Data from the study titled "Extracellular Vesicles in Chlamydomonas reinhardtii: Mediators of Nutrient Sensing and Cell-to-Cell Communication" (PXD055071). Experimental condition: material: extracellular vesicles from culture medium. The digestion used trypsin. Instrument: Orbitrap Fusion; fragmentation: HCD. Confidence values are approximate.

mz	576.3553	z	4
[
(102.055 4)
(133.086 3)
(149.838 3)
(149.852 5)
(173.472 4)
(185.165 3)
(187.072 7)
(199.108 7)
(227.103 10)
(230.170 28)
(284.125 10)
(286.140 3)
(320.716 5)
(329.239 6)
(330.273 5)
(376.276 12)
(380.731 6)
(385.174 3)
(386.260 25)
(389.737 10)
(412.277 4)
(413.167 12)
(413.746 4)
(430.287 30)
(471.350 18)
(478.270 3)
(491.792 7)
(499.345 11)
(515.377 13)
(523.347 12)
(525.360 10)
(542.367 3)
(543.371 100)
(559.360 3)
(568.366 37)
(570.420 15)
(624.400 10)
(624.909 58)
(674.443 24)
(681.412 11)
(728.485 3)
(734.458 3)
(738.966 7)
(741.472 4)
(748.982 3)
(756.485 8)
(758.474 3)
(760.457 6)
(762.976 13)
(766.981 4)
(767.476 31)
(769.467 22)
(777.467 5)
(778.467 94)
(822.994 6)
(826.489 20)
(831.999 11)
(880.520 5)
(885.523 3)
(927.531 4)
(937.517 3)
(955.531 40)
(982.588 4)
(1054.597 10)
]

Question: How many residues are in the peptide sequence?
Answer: 15 residues.

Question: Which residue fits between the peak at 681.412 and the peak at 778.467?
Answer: Taking the difference yields 97.055, in agreement with proline (P), residue mass 97.053.

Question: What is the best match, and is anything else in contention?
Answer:
  [TMT6plex]-VTIPEGEVIK[TMT6plex]PGTFK[TMT6plex] (99%)

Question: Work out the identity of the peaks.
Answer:
m/z 543.371: b3
m/z 778.467: y5
m/z 624.909: y7 2+
m/z 955.531: b7
m/z 568.366: y6 2+
m/z 767.476: y10 2+
m/z 430.287: b2
m/z 230.170: tag ion
m/z 674.443: y8 2+
m/z 769.467: b5
m/z 826.489: b6
m/z 471.350: internal IK[TMT6plex]
m/z 570.420: internal VIK[TMT6plex]
m/z 762.976: b10 2+
m/z 515.377: a3
m/z 376.276: y1
m/z 523.347: y2
m/z 413.167: internal PEGE
m/z 831.999: y11 2+
m/z 681.412: y4
m/z 227.103: internal PE
m/z 389.737: y5 2+
m/z 1054.597: b8
m/z 284.125: internal PEG
m/z 525.360: b3-H2O
m/z 738.966: y9 2+
m/z 187.072: internal EG
m/z 199.108: internal PE-CO
m/z 822.994: y11-H2O 2+
m/z 760.457: y5-H2O
m/z 380.731: y5-H2O 2+
m/z 329.239: b1
m/z 880.520: y12 2+
m/z 102.055: imm(E)
m/z 927.531: a7
m/z 741.472: a5
m/z 412.277: b2-H2O
m/z 758.474: y10-H2O 2+
m/z 937.517: b7-H2O
m/z 286.140: internal GEV
m/z 559.360: y6-H2O 2+